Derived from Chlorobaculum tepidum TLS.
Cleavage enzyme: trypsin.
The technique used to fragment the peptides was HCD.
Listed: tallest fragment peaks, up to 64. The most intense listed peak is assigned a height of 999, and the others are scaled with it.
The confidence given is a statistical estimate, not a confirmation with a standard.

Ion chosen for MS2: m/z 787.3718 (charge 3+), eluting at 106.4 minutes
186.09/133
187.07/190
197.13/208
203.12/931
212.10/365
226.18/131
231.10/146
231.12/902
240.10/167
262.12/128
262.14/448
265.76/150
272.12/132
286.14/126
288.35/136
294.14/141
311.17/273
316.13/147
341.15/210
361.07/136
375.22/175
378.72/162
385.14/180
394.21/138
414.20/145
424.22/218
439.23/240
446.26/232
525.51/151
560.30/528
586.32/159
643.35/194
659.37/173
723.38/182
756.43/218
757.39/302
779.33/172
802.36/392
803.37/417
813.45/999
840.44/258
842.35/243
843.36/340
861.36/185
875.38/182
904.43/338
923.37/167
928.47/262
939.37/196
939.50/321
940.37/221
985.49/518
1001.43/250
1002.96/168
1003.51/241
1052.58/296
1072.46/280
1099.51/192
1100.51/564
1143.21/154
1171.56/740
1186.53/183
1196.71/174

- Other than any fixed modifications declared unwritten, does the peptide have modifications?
  Negative.

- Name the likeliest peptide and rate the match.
  VMVGDETEQTVADGDGPVNALDK (confident, 99%)

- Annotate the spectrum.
  int NA = 186.09, int AD = 187.07, int PV = 197.13, a2 = 203.12, int ET = 231.10, b2 = 231.12, y2 = 262.14, int VGD = 272.12, int VAD = 286.14, int PVN = 311.17, y3 = 375.22, y7²⁺ = 378.72, int NALD = 414.20, y4 = 446.26, y5 = 560.30, y6 = 659.37, y7 = 756.43, y8 = 813.45, b8-H2O = 843.36, b8 = 861.36, y9 = 928.47, y10 = 985.49, b10-H2O = 1072.46, y11 = 1100.51, y12 = 1171.56

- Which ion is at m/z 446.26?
  The ion observed at m/z 446.26 is y4. It represents the last 4 residues (ALDK), charge 1+.